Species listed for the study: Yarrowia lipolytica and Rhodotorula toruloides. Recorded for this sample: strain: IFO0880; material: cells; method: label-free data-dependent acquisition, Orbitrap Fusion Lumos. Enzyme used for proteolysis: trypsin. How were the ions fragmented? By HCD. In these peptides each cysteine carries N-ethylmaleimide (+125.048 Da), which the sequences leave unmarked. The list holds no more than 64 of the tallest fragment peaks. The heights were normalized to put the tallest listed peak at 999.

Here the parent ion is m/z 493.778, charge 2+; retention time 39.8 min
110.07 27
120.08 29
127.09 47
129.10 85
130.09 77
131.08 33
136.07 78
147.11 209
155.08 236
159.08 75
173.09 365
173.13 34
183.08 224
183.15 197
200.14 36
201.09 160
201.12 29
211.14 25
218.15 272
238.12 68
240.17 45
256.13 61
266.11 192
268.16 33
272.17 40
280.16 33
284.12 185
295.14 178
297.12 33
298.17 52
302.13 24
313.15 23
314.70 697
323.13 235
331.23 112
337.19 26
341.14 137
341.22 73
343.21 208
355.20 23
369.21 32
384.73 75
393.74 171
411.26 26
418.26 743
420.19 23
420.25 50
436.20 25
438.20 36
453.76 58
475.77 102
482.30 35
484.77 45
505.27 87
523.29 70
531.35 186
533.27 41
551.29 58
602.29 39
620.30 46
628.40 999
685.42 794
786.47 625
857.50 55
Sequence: EATGPISIAK
Estimated confidence: 99%
Modified residues: none
Formula: C43H75N11O15
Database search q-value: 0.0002
Precursor neutral mass: 985.541 Da
Peptide ends: one end was not made by the enzyme
Order taken from the database: none
Assignments:
- 628.40: y6
- 685.42: y7
- 418.26: y4
- 314.70: y6 2+
- 786.47: y8
- 173.09: a2
- 218.15: y2
- 155.08: GP internal
- 183.08: b2-H2O
- 147.11: y1
- 343.21: y7 2+
- 183.15: PI-CO internal
- 531.35: y5
- 284.12: b3-H2O
- 393.74: y8 2+
- 201.09: b2
- 341.14: b4-H2O
- 331.23: y3
- 129.10: y1-H2O
- 130.09: y1-NH3
- 384.73: y8-H2O 2+
- 159.08: TG internal
- 238.12: TGP-H2O internal
- 256.13: TGP internal
- 857.50: y9
- 298.17: PIS internal
- 420.25: y9-H2O 2+
- 127.09: GP-CO internal
- 484.77: parent-H2O 2+
- 438.20: b5-H2O
- 200.14: y2-H2O
- 482.30: PISIA internal
- 131.08: TG-CO internal
- 280.16: PIS-H2O internal
- 268.16: GPI internal
- 369.21: TGPI internal
- 201.12: y2-NH3
- 411.26: PISI internal
- 211.14: PI internal
- 302.13: b3
- 355.20: GPIS internal